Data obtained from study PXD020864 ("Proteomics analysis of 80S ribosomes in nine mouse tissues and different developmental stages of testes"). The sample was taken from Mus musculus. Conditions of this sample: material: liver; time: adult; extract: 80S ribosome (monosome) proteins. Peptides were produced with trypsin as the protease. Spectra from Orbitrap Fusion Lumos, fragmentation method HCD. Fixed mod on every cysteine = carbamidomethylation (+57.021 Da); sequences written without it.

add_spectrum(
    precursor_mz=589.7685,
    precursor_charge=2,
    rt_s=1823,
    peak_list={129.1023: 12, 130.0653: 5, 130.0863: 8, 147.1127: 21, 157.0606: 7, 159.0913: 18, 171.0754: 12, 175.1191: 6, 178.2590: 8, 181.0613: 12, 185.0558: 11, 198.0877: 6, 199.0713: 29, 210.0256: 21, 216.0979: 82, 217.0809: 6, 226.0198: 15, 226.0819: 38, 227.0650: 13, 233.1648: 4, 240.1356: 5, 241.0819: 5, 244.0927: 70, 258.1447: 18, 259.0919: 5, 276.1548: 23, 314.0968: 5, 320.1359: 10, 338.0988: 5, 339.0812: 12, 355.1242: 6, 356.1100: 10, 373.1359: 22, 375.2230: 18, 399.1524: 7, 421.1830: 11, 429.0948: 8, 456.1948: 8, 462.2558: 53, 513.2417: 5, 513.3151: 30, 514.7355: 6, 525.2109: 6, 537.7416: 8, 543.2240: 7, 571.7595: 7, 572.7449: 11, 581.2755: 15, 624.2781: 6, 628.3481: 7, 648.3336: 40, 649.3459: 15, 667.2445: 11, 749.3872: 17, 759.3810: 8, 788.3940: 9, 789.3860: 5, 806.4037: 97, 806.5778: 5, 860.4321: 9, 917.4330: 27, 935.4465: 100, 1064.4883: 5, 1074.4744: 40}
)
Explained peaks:
129.1023 y1-H2O
130.0863 y1-NH3
147.1127 y1
159.0913 immonium W
216.0979 a2
226.0819 b2-H2O
227.0650 b2-NH3
241.0819 int(EE-H2O)
244.0927 b2
258.1447 y2-H2O
259.0919 int(EE)
276.1548 y2
355.1242 b3-H2O
356.1100 b3-NH3
373.1359 b3
375.2230 y3
462.2558 y4
648.3336 y5
749.3872 y6
788.3940 y7-H2O
806.4037 y7
917.4330 y8-H2O
935.4465 y8
1064.4883 y9
Rank 1: NEEGTWSVEK, 99%
Monoisotopic mass: 1177.5251 Da; Precursor mass error: -2.3 ppm; Backbone bonds with an ion: 9 of 9; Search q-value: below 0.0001; Taxon: Mus musculus; Residues the ladder does not order: none